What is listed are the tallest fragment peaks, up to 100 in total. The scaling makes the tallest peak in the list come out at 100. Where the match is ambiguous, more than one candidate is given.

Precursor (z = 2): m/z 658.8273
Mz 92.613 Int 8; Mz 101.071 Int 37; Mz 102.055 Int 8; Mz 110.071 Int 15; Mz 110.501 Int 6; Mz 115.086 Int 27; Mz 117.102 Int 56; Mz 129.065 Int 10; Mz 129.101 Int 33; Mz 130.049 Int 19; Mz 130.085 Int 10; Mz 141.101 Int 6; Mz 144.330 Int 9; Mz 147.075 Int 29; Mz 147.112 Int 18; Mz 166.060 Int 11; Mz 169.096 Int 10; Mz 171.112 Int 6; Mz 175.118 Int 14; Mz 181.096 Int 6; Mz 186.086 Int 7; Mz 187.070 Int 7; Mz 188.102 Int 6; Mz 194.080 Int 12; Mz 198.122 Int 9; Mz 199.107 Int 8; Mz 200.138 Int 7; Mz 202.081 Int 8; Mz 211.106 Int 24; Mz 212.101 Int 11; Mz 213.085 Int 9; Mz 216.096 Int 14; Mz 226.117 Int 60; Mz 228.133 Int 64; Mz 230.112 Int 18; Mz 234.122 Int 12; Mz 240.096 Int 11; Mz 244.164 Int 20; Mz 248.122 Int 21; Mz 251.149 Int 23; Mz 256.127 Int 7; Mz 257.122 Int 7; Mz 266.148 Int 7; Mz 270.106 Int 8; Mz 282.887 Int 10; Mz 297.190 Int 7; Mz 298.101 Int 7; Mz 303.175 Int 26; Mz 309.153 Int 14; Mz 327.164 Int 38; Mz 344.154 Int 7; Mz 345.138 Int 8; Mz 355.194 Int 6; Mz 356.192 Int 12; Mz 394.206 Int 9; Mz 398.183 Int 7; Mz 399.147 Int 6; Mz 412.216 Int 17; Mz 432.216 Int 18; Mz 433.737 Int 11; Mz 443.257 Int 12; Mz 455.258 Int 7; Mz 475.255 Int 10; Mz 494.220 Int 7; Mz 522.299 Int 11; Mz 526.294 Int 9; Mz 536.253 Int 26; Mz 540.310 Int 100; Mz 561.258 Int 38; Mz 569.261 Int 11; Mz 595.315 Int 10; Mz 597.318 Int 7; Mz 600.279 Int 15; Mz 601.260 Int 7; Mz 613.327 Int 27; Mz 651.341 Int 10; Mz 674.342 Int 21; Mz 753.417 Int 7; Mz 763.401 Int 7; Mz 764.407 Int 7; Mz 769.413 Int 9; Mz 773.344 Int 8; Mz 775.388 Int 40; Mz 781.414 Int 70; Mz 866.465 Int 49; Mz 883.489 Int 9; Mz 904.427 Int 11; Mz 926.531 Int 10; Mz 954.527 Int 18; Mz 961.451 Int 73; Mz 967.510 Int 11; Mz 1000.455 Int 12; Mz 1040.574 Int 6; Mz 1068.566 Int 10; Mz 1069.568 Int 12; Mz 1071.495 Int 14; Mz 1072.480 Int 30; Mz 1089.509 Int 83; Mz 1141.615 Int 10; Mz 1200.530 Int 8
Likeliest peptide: VQQGETIEEGAR
Confidence: 99%
Modifications: none; Error: +2.5 ppm; Explained intensity: 32%; Bond coverage: 10 of 11; From protein: Oxidized purine nucleoside triphosphate hydrolase (NUDT1, A0A671TUG4); Measured neutral mass: 1315.640 Da
Labelled peaks:
m/z 1089.509: y10
m/z 961.451: y9
m/z 228.133: b2
m/z 775.388: y7
m/z 561.258: y5
m/z 101.071: Q immonium
m/z 1072.480: y10-NH3
m/z 303.175: y3
m/z 536.253: y10-H2O 2+
m/z 211.106: b2-NH3
m/z 674.342: y6
m/z 432.216: y4
m/z 600.279: y11-H2O 2+
m/z 175.118: y1
m/z 1071.495: b10
m/z 356.192: b3
m/z 904.427: y8
m/z 1200.530: y11-NH3
m/z 102.055: E immonium
m/z 200.138: a2

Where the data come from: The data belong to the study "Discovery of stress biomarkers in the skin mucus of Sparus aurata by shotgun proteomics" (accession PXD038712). Sample origin: Sparus aurata. Experimental condition: material: skin mucus; treatment: hypoxia. Digestion was done with trypsin. Acquisition was done on Q Exactive.